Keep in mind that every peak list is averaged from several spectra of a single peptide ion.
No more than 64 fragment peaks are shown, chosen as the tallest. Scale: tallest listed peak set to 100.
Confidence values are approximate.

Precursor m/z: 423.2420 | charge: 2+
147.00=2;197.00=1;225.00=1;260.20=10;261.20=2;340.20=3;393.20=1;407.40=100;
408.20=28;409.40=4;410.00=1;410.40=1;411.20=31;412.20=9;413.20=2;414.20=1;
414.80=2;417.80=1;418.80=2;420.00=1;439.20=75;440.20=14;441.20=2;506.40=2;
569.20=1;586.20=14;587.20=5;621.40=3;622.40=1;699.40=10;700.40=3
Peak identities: y(1) 147.00 | y(2) 260.20 | y(3) 407.40 | y(4) 506.40 | y(5) 621.40 | b(3) 340.20 | b(4) 439.20 | b(5) 586.20 | b(6) 699.40 | a(4) 411.20 | y(3) isotope 408.20 | b(4) isotope 440.20 | b(5) isotope 587.20 | y(5) isotope 622.40 | b(6) isotope 700.40
Possible peptides:
#1 E[-18.0106]LDVFIK	high
Modifications: cyclisation to pyroglutamate on E1
Formula: C41H64N8O11
Calculated mass: 844.4695 Da
Matched intensity: 90%
Backbone bonds with an ion: 5 of 6

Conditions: Species sampled: Danio rerio. Acquired with CID fragmentation. Fragment m/z values are accurate only to about 0.5.